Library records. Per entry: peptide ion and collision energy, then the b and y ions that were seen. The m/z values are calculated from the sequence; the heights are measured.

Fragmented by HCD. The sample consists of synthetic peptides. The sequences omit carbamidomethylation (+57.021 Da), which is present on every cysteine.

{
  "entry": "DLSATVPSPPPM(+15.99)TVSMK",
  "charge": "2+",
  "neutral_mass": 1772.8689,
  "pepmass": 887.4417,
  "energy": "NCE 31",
  "msms": {"147.113": [0.03, "y1"],"229.118": [0.12, "b2"],"316.150": [0.14, "b3"],"365.185": [0.03, "y3"],"387.187": [0.06, "b4"],"488.235": [0.11, "b5"],"502.251": [0.22, "y9 2+"],"587.304": [0.04, "b6"],"594.294": [0.04, "y11 2+"],"809.390": [0.04, "y7"],"906.442": [0.13, "y8"],"1003.495": [1.00, "y9"],"1187.580": [0.83, "y11"]}
}

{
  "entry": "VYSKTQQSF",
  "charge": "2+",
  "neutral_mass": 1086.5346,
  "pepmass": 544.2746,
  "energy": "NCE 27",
  "msms": {"166.086": [0.17, "y1"],"253.118": [0.27, "y2"],"263.139": [0.29, "b2"],"350.171": [0.03, "b3"],"381.177": [0.03, "y3"],"418.219": [0.03, "b7 2+"],"461.735": [0.05, "b8 2+"],"478.266": [0.01, "b4"],"494.740": [0.04, "y8 2+"],"509.235": [0.01, "y4"],"579.314": [0.02, "b5"],"610.283": [0.02, "y5"],"707.372": [0.05, "b6"],"738.378": [0.07, "y6"],"825.410": [1.00, "y7"],"835.431": [0.14, "b7"],"922.463": [0.06, "b8"],"988.473": [0.27, "y8"]}
}

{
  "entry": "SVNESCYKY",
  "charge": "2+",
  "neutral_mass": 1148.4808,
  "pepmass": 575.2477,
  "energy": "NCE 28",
  "msms": {"182.081": [0.15, "y1"],"187.108": [0.63, "b2"],"301.151": [0.13, "b3"],"310.176": [0.23, "y2"],"317.139": [0.01, "y4 2+"],"360.655": [0.01, "y5 2+"],"425.176": [0.01, "y6 2+"],"430.193": [0.06, "b4"],"482.197": [0.13, "y7 2+"],"484.711": [0.01, "b8 2+"],"517.225": [0.01, "b5"],"531.732": [0.03, "y8 2+"],"633.270": [0.10, "y4"],"677.256": [0.01, "b6"],"720.302": [0.36, "y5"],"840.319": [0.02, "b7"],"849.345": [0.17, "y6"],"963.388": [1.00, "y7"],"968.414": [0.01, "b8"],"1062.456": [0.01, "y8"]}
}

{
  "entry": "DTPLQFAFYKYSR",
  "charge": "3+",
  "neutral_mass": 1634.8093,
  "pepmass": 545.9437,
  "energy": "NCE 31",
  "msms": {"175.119": [0.16, "y1"],"217.082": [0.31, "b2"],"262.151": [0.05, "y2"],"277.158": [0.05, "y4 2+"],"358.690": [0.07, "y5 2+"],"425.214": [0.29, "y3"],"432.224": [0.09, "y6 2+"],"467.743": [0.12, "y7 2+"],"541.277": [0.37, "y8 2+"],"553.309": [0.25, "y4"],"605.306": [0.75, "y9 2+"],"606.308": [0.11, "b10 2+"],"661.848": [0.59, "y10 2+"],"710.375": [1.00, "y11 2+"],"716.373": [0.25, "y5"],"863.441": [0.50, "y6"],"934.478": [0.23, "y7"],"1081.547": [0.27, "y8"],"1209.605": [0.14, "y9"],"1211.609": [0.02, "b10"],"1322.689": [0.02, "y10"]}
}

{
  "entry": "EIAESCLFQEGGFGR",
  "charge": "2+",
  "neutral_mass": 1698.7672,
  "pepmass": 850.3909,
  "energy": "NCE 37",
  "msms": {"175.119": [0.17, "y1"],"232.140": [0.16, "y2"],"243.134": [0.43, "b2"],"314.171": [0.16, "b3"],"379.209": [0.09, "y3"],"436.230": [0.14, "y4"],"443.214": [0.06, "b4"],"493.252": [0.83, "y5"],"530.246": [0.02, "b5"],"622.294": [0.45, "y6"],"690.276": [0.03, "b6"],"750.353": [0.52, "y7"],"897.421": [1.00, "y8"],"1010.505": [0.49, "y9"],"1170.536": [0.38, "y10"],"1257.568": [0.68, "y11"],"1386.611": [0.24, "y12"],"1457.648": [0.33, "y13"]}
}

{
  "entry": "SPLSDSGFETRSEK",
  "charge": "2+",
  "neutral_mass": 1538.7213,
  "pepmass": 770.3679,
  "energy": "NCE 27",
  "msms": {"147.113": [0.14, "y1"],"185.092": [0.39, "b2"],"276.155": [0.03, "y2"],"298.176": [0.42, "b3"],"363.187": [0.13, "y3"],"385.208": [0.25, "b4"],"500.235": [0.47, "b5"],"519.289": [0.11, "y4"],"520.754": [0.14, "y9 2+"],"578.267": [0.09, "y10 2+"],"587.267": [0.10, "b6"],"620.336": [0.35, "y5"],"621.784": [0.50, "y11 2+"],"644.289": [0.04, "b7"],"678.326": [0.53, "y12 2+"],"697.315": [0.26, "b13 2+"],"726.852": [0.77, "y13 2+"],"749.379": [0.22, "y6"],"791.357": [0.04, "b8"],"896.447": [0.20, "y7"],"920.400": [0.14, "b9"],"953.469": [0.53, "y8"],"1040.501": [0.97, "y9"],"1155.528": [0.60, "y10"],"1177.548": [0.05, "b11"],"1242.560": [1.00, "y11"],"1355.644": [0.31, "y12"],"1393.623": [0.16, "b13"]}
}

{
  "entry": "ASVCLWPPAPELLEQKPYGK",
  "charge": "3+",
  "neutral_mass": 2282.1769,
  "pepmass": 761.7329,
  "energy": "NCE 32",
  "msms": {"147.113": [0.06, "y1"],"159.076": [0.03, "b2"],"204.134": [0.04, "y2"],"258.145": [0.04, "b3"],"367.198": [0.02, "y3"],"418.175": [0.03, "b4"],"464.250": [0.21, "y4"],"531.260": [0.03, "b5"],"592.345": [0.03, "y5"],"651.359": [0.10, "y11 2+"],"686.877": [0.04, "y12 2+"],"717.339": [0.03, "b6"],"735.404": [0.09, "y13 2+"],"783.930": [1.00, "y14 2+"],"849.446": [0.03, "y7"],"876.970": [0.05, "y15 2+"],"962.531": [0.03, "y8"],"1075.615": [0.02, "y9"],"1301.710": [0.07, "y11"],"1469.800": [0.08, "y13"],"1566.853": [0.02, "y14"]}
}

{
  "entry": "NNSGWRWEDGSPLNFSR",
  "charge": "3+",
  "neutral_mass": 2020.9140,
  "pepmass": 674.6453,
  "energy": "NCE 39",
  "msms": {"175.119": [0.47, "y1"],"229.093": [0.34, "b2"],"262.151": [0.16, "y2"],"316.125": [0.08, "b3"],"367.203": [0.22, "y6 2+"],"409.219": [0.20, "y3"],"523.262": [0.79, "y4"],"636.346": [0.55, "y5"],"715.327": [0.12, "b6"],"732.355": [0.09, "y12 2+"],"733.399": [1.00, "y6"],"820.431": [0.10, "y7"],"825.395": [0.05, "y13 2+"],"853.905": [0.24, "y14 2+"],"877.453": [0.64, "y8"],"897.421": [0.26, "y15 2+"],"954.443": [0.02, "y16 2+"],"992.480": [0.23, "y9"],"1121.522": [0.08, "y10"],"1145.476": [0.05, "b9"],"1202.497": [0.03, "b10"],"1289.529": [0.02, "b11"],"1307.601": [0.10, "y11"]}
}